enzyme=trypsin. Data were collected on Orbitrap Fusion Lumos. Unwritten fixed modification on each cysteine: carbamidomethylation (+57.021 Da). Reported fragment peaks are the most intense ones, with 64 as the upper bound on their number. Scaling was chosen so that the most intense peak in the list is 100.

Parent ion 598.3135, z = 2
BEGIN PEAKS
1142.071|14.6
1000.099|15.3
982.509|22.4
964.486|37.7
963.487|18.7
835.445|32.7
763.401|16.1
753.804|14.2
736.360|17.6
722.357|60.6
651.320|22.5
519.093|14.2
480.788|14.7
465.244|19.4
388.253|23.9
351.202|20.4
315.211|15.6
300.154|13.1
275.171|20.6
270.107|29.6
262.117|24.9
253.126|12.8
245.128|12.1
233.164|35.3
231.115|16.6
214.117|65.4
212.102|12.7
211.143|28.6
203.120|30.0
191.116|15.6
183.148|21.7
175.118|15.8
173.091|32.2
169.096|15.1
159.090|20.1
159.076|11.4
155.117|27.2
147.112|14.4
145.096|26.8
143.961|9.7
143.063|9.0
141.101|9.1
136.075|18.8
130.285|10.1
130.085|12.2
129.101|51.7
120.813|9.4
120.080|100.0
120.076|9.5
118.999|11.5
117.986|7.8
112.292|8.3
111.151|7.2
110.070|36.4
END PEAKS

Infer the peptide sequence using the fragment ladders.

Precursor neutral mass is 1194.612 Da (m/z 598.3135, charge state 2+).

y ladder, read from the C-terminal end, beginning with water plus a proton (19.018):
y1 147.112: +128.094 = K
y3 351.202: +204.090 = possibly F + G
y4 465.244: +114.042 = N
y5 651.320: +186.076 = W
y6 722.357: +71.037 = A
y7 835.445: +113.088 = L/I
y8 982.509: +147.064 = F
Taking the last y ion from MH+ leaves 213.11 = possibly G + R, or N + V

Partial sequence: [gap 213.11]FLAWN[gap 204.090]K. L stands for leucine or isoleucine, which have the same mass.

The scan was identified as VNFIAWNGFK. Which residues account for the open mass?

213.11: VN, 213.111 by calculation
204.090: GF, 204.090 by calculation
Total: 1194.619 Da calculated, 1194.612 Da from the precursor.

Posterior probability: 0.99
Assigned peaks: 120.080 Imm-F, 129.101 y1-H2O, 130.085 y1-NH3, 147.112 y1, 159.090 Imm-W, 214.117 b2, 351.202 y3, 465.244 y4, 651.320 y5, 722.357 y6, 835.445 y7, 982.509 y8